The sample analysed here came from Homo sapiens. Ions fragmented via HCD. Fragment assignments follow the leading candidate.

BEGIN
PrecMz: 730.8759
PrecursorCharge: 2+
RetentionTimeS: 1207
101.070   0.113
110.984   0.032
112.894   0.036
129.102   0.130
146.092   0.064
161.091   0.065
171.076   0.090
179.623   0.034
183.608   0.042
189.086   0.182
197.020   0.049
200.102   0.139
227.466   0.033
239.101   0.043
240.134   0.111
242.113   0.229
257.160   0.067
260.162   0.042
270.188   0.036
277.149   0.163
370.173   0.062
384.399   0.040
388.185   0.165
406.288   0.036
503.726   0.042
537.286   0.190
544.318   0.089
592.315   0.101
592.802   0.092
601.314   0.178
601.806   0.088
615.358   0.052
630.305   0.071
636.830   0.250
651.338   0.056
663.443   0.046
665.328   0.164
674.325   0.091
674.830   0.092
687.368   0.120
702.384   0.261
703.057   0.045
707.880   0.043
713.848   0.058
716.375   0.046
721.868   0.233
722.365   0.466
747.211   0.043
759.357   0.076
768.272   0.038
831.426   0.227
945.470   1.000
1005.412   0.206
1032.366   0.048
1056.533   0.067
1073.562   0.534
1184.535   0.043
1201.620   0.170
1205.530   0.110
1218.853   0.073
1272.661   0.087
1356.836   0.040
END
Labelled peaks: 260.162 -> y2, 544.318 -> y4, 615.358 -> y5, 702.384 -> y6, 831.426 -> y7, 945.470 -> y8, 1073.562 -> y9, 537.286 -> y9^2, 1201.620 -> y10, 601.314 -> y10^2, 1272.661 -> y11, 636.830 -> y11^2, 189.086 -> b2, 388.185 -> b4, 759.357 -> b7, 665.328 -> b12^2, 1056.533 -> y9-NH3, 592.315 -> y10-H2O^2, 592.802 -> y10-NH3^2, 171.076 -> b2-H2O, 242.113 -> b3-H2O, 370.173 -> b4-H2O, 161.091 -> a2, 721.868 -> prec-H2O^2, 722.365 -> prec-NH3^2, 200.102 -> internal AQ, 257.160 -> internal QK, 101.070 -> imm. Q
Proposed peptides:
- STAQKNESARQQL, high, 99%
PTMs: none | Monoisotopic mass: 1459.7379 Da | Bonds covered: 10 of 12 | From protein: Myosin-11 (MYH11, P35749) | Protein positions: 1778-1790 | Organism: Homo sapiens | Order not shown by the fragments: S1-T2, R10-Q11